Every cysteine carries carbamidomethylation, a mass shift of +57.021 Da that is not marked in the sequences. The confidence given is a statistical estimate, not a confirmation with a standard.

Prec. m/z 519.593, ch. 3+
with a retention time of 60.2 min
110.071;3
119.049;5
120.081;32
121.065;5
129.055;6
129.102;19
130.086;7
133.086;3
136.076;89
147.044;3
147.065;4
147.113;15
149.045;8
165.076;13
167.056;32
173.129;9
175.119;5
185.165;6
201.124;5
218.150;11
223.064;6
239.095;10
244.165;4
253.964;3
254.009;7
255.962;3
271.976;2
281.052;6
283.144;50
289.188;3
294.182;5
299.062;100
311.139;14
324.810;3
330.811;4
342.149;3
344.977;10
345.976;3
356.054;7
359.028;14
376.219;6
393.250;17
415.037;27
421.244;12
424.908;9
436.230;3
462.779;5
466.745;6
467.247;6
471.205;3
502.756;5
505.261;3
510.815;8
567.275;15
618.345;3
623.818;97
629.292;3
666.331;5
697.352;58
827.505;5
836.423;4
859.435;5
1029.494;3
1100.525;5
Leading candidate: YFIERDDLESAAK
Match confidence: very strong, 99%
Modified residues: none; Calculated mass: 1555.7518 Da; Intensity explained: 51%; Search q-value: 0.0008; Source protein: MICOS complex subunit MIC60 (WBGene00099172, A0A8R1U8J0); Species: Pristionchus pacificus; Precursor neutral mass: 1555.757 Da; Residues whose order the peaks leave open: R5-D7
Peak identities:
y1: 147.113
y2: 218.150
y3: 289.188
y4: 376.219
y5: 505.261
y6: 618.345
y9^2: 502.756
y10^2: 567.275
y11^2: 623.818
y12^2: 697.352
b2: 311.139
y1-H2O: 129.102
y1-NH3: 130.086
y2-NH3: 201.124
a2: 283.144
imm F: 120.081
imm Y: 136.076

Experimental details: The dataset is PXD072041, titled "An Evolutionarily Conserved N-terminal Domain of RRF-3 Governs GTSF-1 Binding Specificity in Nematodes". Organisms in this study: Caenorhabditis briggsae and Pristionchus pacificus. The study tests whether the nematode GTSF-1 binds the RNA-dependent RNA polymerase RRF-3, rather than PIWI, across nematode species, and maps the binding domain. Immunoprecipitation with mass spectrometry of GTSF-1 from gravid adult lysates of C. briggsae and P. pacificus was compared with rabbit IgG control pull-downs or gtsf-1 deletion animals, with 4 biological replicates. The sample: material: whole animals (gravid adults); genotype: wild type; treatment: IgG control (rabbit IgG); time: adult; extract: immunoprecipitation. Enzyme used for proteolysis: trypsin. Acquisition: HCD on Q Exactive Plus.